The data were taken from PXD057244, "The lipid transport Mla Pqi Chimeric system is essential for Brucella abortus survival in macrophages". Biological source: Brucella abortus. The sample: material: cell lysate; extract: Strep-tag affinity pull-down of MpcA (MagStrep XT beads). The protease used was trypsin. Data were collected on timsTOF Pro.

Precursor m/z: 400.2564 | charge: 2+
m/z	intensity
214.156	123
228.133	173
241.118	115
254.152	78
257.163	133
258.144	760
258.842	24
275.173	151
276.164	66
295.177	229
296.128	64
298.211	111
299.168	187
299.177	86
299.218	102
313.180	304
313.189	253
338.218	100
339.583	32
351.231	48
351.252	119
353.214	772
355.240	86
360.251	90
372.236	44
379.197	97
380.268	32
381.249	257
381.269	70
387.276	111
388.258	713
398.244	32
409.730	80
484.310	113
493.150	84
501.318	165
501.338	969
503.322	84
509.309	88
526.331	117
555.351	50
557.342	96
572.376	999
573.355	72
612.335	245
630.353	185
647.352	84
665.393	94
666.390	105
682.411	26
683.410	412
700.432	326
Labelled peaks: y2 +QK = 275.173; y3 +I = 388.258; y4 +L = 501.338; y5 +A = 572.376; y6 +Q = 700.432; b2 +VQ = 228.133; b3 +A = 299.168; y2-NH3 = 258.144; y4-NH3 = 484.310; y5-NH3 = 555.351; y6-NH3 = 683.410; internal ALI = 298.211; internal QAL = 313.189
Candidate peptides:
1. VQALIQK [confident]
Elemental formula: C36H66N10O10
Matched intensity: 52%
Protein's organism: Brucella abortus
Observed mass: 798.498 Da
Order not fixed by the main ion series: Q6-K7